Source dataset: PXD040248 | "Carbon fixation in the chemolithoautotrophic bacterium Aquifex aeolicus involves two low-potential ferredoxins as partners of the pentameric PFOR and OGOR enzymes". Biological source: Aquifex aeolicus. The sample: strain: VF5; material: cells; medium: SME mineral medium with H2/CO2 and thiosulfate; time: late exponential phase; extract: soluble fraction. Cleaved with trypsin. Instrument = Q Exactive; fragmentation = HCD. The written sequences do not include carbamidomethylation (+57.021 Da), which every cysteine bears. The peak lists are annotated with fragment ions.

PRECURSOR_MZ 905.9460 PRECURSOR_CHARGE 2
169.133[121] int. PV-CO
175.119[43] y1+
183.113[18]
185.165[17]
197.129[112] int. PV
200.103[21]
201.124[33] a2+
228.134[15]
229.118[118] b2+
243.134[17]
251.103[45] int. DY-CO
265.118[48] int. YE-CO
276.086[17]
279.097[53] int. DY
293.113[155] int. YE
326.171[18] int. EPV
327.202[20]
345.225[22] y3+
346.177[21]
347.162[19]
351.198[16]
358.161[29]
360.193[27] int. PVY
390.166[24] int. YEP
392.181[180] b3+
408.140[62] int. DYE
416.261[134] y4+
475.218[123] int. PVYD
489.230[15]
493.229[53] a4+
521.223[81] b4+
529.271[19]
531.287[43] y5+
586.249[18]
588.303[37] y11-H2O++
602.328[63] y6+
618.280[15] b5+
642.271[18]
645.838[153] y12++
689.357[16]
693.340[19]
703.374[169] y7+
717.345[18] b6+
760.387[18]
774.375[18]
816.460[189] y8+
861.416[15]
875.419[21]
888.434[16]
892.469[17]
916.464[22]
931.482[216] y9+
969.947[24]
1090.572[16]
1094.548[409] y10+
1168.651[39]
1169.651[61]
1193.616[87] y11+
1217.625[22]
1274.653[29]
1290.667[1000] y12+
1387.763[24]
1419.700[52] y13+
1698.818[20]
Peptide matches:
- LDYEPVYDITADAGIR: very strong, 99%
Modifications: none; Molecular formula: C81H123N19O28; Error: -0.6 ppm; Backbone bonds with an ion: 13 of 15; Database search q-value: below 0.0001; Protein match: Archease domain-containing protein (aq_2128, O67888); Residues: 4-19; Order not shown by the fragments: L1-D2, G14-I15